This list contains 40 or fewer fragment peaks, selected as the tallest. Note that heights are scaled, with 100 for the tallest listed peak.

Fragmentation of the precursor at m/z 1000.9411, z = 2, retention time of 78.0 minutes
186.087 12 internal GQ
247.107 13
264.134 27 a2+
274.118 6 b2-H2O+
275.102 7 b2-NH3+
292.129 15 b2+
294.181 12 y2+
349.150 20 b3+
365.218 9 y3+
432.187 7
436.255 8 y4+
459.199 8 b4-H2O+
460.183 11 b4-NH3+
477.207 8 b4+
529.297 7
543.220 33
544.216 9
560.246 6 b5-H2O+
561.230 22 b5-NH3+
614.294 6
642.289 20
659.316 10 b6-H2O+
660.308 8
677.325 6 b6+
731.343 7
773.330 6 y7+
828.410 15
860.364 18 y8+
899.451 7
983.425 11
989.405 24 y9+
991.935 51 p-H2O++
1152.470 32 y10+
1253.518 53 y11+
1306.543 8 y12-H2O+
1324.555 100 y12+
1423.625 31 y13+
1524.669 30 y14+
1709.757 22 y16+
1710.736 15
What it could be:
1. QYGQTVATYESC(mmts)STAAFK (0.99)
Chemical formula: C86H129N21O30S2
Calculated monoisotopic mass: 1999.8656 Da
Matched intensity: 78%
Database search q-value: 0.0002
Protein match: Carnitine O-palmitoyltransferase 2, mitochondrial (Cpt2, P18886)
Organism: Rattus norvegicus
Residues the ladder does not order: Q1-Y2, C12-T14, F17-K18

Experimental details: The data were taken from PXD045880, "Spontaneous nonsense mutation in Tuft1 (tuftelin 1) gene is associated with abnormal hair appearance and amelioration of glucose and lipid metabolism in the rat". Sample source (organism): Rattus norvegicus. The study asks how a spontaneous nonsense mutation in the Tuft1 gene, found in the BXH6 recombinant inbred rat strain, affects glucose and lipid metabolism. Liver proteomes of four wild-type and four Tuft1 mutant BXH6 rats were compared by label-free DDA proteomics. Sample conditions: strain: BXH6 recombinant inbred; material: liver; genotype: wild type. Proteolysis was carried out with trypsin. The measurements used Orbitrap Exploris 480 as the mass spectrometer and HCD for fragmentation.